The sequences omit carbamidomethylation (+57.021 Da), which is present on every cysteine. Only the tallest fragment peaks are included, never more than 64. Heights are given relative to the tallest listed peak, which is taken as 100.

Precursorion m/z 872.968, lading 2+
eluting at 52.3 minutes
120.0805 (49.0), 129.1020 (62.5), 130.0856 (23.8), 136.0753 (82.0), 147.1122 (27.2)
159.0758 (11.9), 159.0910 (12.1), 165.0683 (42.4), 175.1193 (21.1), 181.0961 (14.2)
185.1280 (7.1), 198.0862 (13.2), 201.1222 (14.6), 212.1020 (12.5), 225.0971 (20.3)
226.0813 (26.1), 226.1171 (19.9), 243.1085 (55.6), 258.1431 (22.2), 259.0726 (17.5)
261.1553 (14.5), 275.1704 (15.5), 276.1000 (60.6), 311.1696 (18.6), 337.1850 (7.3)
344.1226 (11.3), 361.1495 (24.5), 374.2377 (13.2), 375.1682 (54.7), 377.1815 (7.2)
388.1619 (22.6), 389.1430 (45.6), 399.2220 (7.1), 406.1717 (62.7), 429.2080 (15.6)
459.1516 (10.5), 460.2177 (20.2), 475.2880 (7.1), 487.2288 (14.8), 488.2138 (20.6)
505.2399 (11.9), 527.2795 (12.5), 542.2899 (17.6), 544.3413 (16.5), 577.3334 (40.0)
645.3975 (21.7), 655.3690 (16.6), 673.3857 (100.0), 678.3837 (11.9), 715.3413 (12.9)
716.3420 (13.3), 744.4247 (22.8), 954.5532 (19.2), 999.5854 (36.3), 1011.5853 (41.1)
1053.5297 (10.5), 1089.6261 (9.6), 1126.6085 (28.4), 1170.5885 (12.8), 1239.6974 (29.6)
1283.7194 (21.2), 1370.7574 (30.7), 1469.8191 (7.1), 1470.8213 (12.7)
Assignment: M[Oxidation]QVSGGGIGPTVTGLLNK (confidence 99%)
Modified residues: oxidation on M1
Calculated mass: 1743.9189 Da
Matched intensity: 30%
Neutral mass: 1743.921 Da
Order not fixed by the main ion series: M1-Q2, G5-I8, G9-V12, G14-L15
Identified fragments: 129.1020 is y1-H2O; 130.0856 is y1-NH3; 147.1122 is y1; 212.1020 is b2-CH4SO; 258.1431 is internal VTG; 259.0726 is b2-NH3; 261.1553 is y2; 276.1000 is b2; 311.1696 is b3-CH4SO; 374.2377 is y3; 375.1682 is b3; 399.2220 is internal PTVT; 544.3413 is y5; 645.3975 is y6; 999.5854 is y10; 1283.7194 is y14; 1370.7574 is y15; 1469.8191 is y16
Likely interfering peptide: QNYVLDGPLAPTSIQK (2+), giving 243.1085 is b2; 275.1704 is y2; 406.1717 is b3; 475.2880 is y4; 505.2399 is b4; 673.3857 is y6; 744.4247 is y7; 954.5532 is y9; 1011.5853 is y10; 1126.6085 is y11

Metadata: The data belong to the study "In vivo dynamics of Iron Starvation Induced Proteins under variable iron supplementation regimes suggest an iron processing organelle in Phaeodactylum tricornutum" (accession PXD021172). Sample from Phaeodactylum tricornutum. Sample conditions: material: cells. The proteins underwent trypsin digestion. The peptides were measured on Q Exactive Plus.